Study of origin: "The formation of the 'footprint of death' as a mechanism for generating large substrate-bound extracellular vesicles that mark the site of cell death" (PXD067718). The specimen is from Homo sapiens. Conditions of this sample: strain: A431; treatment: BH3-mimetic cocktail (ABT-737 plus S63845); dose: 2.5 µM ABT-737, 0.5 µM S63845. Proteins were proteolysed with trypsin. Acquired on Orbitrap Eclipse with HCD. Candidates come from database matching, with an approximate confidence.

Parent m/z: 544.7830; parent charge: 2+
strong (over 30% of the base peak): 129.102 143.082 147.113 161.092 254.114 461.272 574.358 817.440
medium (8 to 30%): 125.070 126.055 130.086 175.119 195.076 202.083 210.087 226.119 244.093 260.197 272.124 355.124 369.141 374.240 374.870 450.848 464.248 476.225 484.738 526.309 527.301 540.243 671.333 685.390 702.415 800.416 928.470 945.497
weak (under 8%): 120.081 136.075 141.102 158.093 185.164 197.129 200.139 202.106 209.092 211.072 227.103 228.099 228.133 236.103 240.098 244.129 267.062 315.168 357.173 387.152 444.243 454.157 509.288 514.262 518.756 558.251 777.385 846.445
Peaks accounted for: 147.11 [y1 +K]; 260.20 [y2 +I]; 374.24 [y3 +N]; 461.27 [y4 +S]; 574.36 [y5 +I]; 702.42 [y6 +Q]; 817.44 [y7 +D]; 945.50 [y8 +Q]; 272.12 [b2 +[Acetyl]-TQ]; 387.15 [b3 +D]; 129.10 [y1-H2O]; 130.09 [y1-NH3]; 444.24 [y4-NH3]; 685.39 [y6-NH3]; 800.42 [y7-NH3]; 928.47 [y8-NH3]; 464.25 [y8-H2O++]; 254.11 [b2-H2O]; 369.14 [b3-H2O]; 244.13 [a2]; 200.14 [int(NI-CO)]; 202.08 [int(SN)]; 228.13 [int(NI)]; 244.09 [int(QD)]; 315.17 [int(ISN)]
Plausible peptides:
1. [Acetyl]-TQDQISNIK (prob. 0.90)
PTMs: acetylation on the N-terminus; Error: +0.5 ppm; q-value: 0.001; Protein match: LIM and SH3 domain protein 1 (LASP1, Q14847); Position in protein: 113-121; Order not fixed by the main ion series: none